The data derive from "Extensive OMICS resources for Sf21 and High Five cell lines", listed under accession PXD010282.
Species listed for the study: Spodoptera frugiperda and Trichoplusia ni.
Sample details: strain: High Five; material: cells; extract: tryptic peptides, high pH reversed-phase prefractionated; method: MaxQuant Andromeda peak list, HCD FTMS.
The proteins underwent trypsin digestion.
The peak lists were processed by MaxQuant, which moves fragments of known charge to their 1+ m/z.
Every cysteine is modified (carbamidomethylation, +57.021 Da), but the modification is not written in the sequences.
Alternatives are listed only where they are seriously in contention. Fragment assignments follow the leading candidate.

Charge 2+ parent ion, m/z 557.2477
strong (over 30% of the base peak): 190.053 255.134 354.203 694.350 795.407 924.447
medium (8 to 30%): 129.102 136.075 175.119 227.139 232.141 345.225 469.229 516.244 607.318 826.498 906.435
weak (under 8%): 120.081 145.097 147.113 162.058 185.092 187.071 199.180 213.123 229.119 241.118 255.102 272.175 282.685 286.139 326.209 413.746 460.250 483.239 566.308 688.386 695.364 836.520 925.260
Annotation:
y1 +R 175.12
y2 +G 232.14
y3 +I 345.23
y4 +D 460.25
y5 +F 607.32
y6 +S 694.35
y7 +T 795.41
y8 +E 924.45
b1 +(ac)-M(ox) 190.05
y8-H2O 906.44
a1 162.06
internal-DI 229.12
internal-DIG 286.14
immonium F 120.08
Putative peptide: (ac)-M(ox)ETSFDIGR
Probability: 0.99
Mods: acetylation on the N-terminus and oxidation on M1
Mass error: +0.0 ppm
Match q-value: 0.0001
Protein match: Disks large-associated protein 5 (LOC113498094, A0A7E5VZM5)
Location: 1-9
Protein's organism: Trichoplusia ni